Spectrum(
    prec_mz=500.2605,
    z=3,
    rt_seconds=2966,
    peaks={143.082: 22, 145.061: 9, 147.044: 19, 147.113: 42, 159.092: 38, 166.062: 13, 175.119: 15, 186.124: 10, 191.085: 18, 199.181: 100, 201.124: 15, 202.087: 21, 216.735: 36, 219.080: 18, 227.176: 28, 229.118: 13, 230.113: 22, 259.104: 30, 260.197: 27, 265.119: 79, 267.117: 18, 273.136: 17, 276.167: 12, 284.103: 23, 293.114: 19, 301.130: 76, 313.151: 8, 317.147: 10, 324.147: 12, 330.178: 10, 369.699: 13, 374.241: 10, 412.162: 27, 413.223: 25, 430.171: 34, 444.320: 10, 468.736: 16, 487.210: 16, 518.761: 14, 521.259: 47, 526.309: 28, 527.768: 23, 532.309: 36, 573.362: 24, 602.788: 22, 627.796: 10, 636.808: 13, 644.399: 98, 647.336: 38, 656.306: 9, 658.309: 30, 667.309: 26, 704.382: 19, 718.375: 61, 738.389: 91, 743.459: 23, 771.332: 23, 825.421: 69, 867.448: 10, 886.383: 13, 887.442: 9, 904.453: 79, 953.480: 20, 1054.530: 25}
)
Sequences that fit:
- LLSMTQSPDLHTR: 99%
Formula: C63H107N19O21S
Theoretical neutral mass: 1497.7610 Da
Cleavages seen: 9 of 12
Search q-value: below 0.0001
Protein match: Tubulin-specific chaperone D (TBCD, Q28205)
Residues: 613-625
Protein's organism: Bos taurus
Measured neutral mass: 1497.760 Da
Order taken from the database: S3-M4, P8-D9
Peak annotations:
m/z 175.119: y1+
m/z 199.181: a2+
m/z 227.176: b2+
m/z 276.167: y2+
m/z 313.151: internal QSP
m/z 317.147: internal TQS
m/z 369.699: y6++
m/z 413.223: y3+
m/z 468.736: y8-NH3++
m/z 518.761: y9-H2O++
m/z 526.309: y4+
m/z 527.768: y9++
m/z 627.796: y11-H2O++
m/z 636.808: y11++
m/z 738.389: y6+
m/z 825.421: y7+
m/z 953.480: y8+
m/z 1054.530: y9+
Probably co-isolated: YEYHWADGTNIK/3 at m/z 499.57, with y1+ 147.113, y2+ 260.197, b2+ 293.114, y3+ 374.241, y5+ 532.309, y6+ 647.336, y7+ 718.375, y8+ 904.453

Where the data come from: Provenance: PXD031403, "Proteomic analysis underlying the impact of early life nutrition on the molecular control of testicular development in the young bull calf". The sample was sourced from Bos taurus. The sample: material: testes parenchyma. The protein sample was treated with trypsin for digestion. Instrument and fragmentation method: Q Exactive, HCD.